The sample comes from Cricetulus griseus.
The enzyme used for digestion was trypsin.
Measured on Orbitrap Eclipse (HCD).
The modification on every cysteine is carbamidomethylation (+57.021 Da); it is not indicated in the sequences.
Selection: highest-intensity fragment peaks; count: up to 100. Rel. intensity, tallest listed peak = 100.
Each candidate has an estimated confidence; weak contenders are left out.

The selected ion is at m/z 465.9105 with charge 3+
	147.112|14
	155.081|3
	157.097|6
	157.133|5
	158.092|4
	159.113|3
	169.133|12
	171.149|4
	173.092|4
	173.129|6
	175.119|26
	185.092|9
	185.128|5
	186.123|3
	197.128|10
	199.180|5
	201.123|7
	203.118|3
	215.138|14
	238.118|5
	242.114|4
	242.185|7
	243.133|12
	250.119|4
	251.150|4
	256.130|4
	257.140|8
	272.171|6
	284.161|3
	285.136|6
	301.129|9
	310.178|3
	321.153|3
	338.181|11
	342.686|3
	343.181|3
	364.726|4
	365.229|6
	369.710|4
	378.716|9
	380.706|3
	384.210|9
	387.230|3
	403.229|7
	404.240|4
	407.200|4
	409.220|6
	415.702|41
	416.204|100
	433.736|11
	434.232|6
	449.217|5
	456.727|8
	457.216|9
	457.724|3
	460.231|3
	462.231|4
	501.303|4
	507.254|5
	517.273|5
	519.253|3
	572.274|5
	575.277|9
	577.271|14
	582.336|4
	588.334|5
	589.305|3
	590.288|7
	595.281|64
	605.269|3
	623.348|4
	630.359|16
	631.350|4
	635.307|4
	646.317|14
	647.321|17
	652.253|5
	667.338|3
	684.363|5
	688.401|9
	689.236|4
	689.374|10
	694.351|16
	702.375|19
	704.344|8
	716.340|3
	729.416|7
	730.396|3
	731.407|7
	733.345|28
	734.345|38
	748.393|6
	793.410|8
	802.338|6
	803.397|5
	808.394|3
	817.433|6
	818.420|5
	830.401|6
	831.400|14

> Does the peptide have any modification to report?
Nope.

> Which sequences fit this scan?
LKTSASNVEQYR
How sure: 99%

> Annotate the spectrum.
y1-NH3 158.09, y1 175.12, b2 242.19, y2-NH3 321.15, y2 338.18, b7-H2O++ 342.69, b7-NH3++ 343.18, y3-NH3 449.22, prec-NH3+++ 460.23, b5 501.30, y4-H2O 577.27, b6 588.33, y4 595.28, b7-H2O 684.36, y5 694.35, b7 702.38, y6 808.39

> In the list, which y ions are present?
y1, y2, y4, y5 and y6.